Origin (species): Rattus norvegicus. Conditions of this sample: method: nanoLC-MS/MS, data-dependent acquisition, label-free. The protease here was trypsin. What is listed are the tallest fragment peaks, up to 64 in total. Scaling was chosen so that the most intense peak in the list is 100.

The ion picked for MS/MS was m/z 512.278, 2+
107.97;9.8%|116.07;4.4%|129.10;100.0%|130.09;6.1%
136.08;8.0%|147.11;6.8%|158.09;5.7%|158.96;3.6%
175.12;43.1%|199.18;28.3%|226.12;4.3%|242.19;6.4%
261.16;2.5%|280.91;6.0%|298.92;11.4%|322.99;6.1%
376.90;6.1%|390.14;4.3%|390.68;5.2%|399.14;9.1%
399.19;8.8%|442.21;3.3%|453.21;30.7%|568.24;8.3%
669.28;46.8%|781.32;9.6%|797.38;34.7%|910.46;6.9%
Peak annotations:
175.12	y1 +R
453.21	y3 +YD
568.24	y4 +D
669.28	y5 +T
797.38	y6 +K
399.19	y6++
910.46	y7 +L
158.09	y1-NH3
390.68	y6-NH3++
199.18	a2
242.19	internal-LK
136.08	imm. Y
Candidate peptides:
* ILKTDYDR, probability 99%
PTMs: none
Elemental formula: C45H74N12O15
Calculated mass: 1022.5397 Da
Share of listed intensity explained: 55%
Bonds covered: 6 of 7
Measured neutral mass: 1022.541 Da
Specificity: one end was not made by the enzyme
Order not fixed by the main ion series: Y6-D7